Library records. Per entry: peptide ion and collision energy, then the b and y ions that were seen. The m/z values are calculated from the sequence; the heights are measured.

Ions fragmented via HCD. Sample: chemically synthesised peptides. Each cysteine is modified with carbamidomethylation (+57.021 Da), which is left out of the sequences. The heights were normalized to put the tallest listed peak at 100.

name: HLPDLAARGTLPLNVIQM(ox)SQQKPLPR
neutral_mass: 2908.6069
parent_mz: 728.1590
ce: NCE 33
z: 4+
productMz: [175.119,251.150,272.172,463.230,477.280,482.309,550.798,573.325,614.827,660.375,671.369,678.393,679.382,720.903,735.415,738.462,777.925,784.949,816.469,882.993,887.162,924.857,953.553,1100.588,1228.647,1341.731]
relInt: [5,100,11,3,3,27,3,8,5,9,4,6,2,3,17,5,3,9,6,5,57,3,11,8,8,4]
annotation: ["y1","b2","y2","b4","y8++","y4","y9++","b11++","y10++","y17+++","y11++","b13++","y18+++","y12++","b14++","y6","y13++","b15++","y22+++","y15++","y24+++","y25+++","y8","y9","y10","y11"]

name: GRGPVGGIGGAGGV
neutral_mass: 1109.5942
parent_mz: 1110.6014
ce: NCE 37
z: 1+
productMz: [118.086,175.108,214.130,232.129,271.151,303.166,417.209,467.272,524.294,530.293,581.315,644.336,694.399,879.480,897.479,993.522]
relInt: [20,18,100,57,73,22,53,43,39,40,41,48,19,27,48,38]
annotation: ["y1","y2","b2","y3","b3","y4","y6","b5","b6","y7","b7","y9","b8","b11","y12","b13"]

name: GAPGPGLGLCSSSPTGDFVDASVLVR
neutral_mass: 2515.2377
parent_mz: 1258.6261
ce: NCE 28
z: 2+
productMz: [175.119,274.187,283.140,387.271,550.298,644.409,720.404,759.436,880.435,1005.573,1054.499,1117.560,1141.531,1177.621,1194.597,1375.722,1462.754,1549.786,1636.818,1796.848,1966.954]
relInt: [13,7,8,13,20,21,8,9,8,9,5,26,8,6,100,24,15,4,7,5,6]
annotation: ["y1","y2","b4","y3","b7","y6","b9","y7","b10","y9","b12","y22++","b13","y11","y24++","y13","y14","y15","y16","y17","y19"]

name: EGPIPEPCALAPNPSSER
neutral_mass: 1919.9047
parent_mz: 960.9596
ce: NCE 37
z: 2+
productMz: [175.119,187.071,284.124,391.194,397.208,478.226,575.278,649.812,689.321,786.374,857.411,970.495,1041.532,1201.563,1298.616,1427.658,1524.711]
relInt: [12,11,25,2,2,2,20,10,2,92,46,26,28,12,100,8,88]
annotation: ["y1","b2","b3","y3","b4","y4","y5","y12++","y6","y7","y8","y9","y10","y11","y12","y13","y14"]

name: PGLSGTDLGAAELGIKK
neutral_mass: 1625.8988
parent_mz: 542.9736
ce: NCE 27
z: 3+
productMz: [147.113,155.081,268.166,275.208,379.742,415.261,443.771,445.313,500.314,558.397,628.294,636.862,680.378,687.440,736.920,758.477,765.430,886.536]
relInt: [37,29,12,17,11,18,26,20,14,20,79,14,50,28,34,34,100,51]
annotation: ["y1","b2","b3","y2","y7++","y8++","y9++","y4","y10++","y5","b7","y13++","y14++","y6","y15++","y7","y16++","y9"]

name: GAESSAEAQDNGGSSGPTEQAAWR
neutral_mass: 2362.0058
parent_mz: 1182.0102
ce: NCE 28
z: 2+
productMz: [129.066,175.119,258.108,345.140,361.198,432.173,432.235,503.210,503.272,631.331,632.252,703.289,760.374,831.348,946.375,958.474,1015.496,1060.418,1102.528,1189.560,1246.581,1303.603,1417.646,1532.672,1660.731,1731.768,1860.811]
relInt: [9,66,11,19,86,14,81,20,60,77,38,52,31,36,26,68,100,23,79,36,44,84,62,77,58,45,16]
annotation: ["b2","y1","b3","b4","y2","b5","y3","b6","y4","y5","b7","b8","y6","b9","b10","y8","y9","b11","y10","y11","y12","y13","y14","y15","y16","y17","y18"]

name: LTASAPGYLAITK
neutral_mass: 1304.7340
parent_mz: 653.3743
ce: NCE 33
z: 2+
productMz: [147.113,215.139,248.160,286.176,361.245,373.208,431.755,432.282,444.245,467.274,545.366,708.429,761.383,765.451,862.503,874.467,933.540,1020.572,1091.609,1192.657]
relInt: [12,35,25,6,13,7,32,21,5,4,10,5,1,10,100,1,12,14,20,4]
annotation: ["y1","b2","y2","b3","y3","b4","y8++","y4","b5","y9++","y5","y6","b8","y7","y8","b9","y9","y10","y11","y12"]

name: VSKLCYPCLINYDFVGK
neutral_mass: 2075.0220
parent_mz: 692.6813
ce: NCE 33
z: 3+
productMz: [147.113,187.108,204.134,303.203,315.203,376.194,424.720,428.287,450.271,504.736,561.278,565.298,588.317,663.332,728.361,744.863,751.381,842.404,848.433,945.468,955.488,1008.464,1068.572,1121.548,1228.603,1325.656]
relInt: [12,10,46,26,3,3,7,9,34,11,6,32,13,19,35,3,42,100,6,3,59,28,20,21,8,9]
annotation: ["y1","b2","y2","y3","b3","b6++","b7++","b4","y4","b8++","b9++","y5","b5","y11++","y6","y12++","b6","y7","b7","y15++","y8","b8","y9","b9","y10","y11"]

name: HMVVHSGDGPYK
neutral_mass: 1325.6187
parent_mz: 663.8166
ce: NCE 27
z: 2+
productMz: [147.113,269.107,368.175,464.250,467.243,590.764,595.287,723.331,860.390,863.383,959.458,1058.526,1189.567]
relInt: [13,100,45,62,20,21,49,17,35,35,53,90,25]
annotation: ["y1","b2","b3","y4","b4","b11++","y11++","y7","y8","b8","y9","y10","y11"]